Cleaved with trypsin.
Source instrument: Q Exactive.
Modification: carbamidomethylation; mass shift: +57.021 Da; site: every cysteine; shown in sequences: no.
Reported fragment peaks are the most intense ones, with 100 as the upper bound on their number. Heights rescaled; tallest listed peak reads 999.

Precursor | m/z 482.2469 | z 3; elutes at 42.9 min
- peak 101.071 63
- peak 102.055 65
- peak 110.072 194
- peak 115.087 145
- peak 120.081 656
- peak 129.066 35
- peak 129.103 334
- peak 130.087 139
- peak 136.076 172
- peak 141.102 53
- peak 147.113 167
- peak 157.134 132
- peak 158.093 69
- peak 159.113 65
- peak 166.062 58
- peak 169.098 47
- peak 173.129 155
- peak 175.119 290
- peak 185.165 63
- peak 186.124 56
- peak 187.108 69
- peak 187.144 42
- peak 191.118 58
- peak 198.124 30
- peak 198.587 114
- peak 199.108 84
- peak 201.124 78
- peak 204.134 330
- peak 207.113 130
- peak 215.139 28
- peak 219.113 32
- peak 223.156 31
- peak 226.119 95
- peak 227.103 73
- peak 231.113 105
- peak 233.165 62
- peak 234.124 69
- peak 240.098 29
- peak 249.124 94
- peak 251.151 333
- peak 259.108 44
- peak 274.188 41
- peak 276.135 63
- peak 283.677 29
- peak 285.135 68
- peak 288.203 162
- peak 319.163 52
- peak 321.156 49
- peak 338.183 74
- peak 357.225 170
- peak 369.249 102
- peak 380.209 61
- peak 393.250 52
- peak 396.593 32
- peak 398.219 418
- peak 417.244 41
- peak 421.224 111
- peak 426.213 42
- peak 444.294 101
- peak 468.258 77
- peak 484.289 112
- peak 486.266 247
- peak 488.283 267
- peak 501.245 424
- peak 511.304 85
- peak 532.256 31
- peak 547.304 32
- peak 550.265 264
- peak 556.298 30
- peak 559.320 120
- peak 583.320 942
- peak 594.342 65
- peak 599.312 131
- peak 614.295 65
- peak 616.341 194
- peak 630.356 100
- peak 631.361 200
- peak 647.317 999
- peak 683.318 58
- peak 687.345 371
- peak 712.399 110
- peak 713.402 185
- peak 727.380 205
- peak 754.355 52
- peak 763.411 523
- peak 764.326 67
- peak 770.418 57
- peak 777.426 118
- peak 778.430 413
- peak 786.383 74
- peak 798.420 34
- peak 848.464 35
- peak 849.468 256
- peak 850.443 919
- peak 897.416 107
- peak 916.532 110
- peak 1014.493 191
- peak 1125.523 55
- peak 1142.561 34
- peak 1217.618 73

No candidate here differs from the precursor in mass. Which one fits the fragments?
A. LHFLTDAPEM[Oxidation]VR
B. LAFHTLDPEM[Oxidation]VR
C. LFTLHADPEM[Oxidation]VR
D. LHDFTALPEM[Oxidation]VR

Answer: A

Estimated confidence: firm, 99%
Ions assigned:
mz,ion
102.055,immonium E
110.072,immonium H
120.081,immonium F
158.093,y1-NH3
175.119,y1
223.156,a2
251.151,b2
274.188,y2
357.225,y3-CH4SO
380.209,b3-H2O
398.219,b3
421.224,y3
486.266,y4-CH4SO
511.304,b4
532.256,y4-H2O
550.265,y4
583.320,y5-CH4SO
594.342,b5-H2O
647.317,y5
727.380,b6
770.418,a7
798.420,b7
Probable second peptide in the scan: ISFQAEIR (2+), giving b2 201.124, y2 288.203, y3 417.244, y4 488.283, y5 616.341, y6 763.411, y7 850.443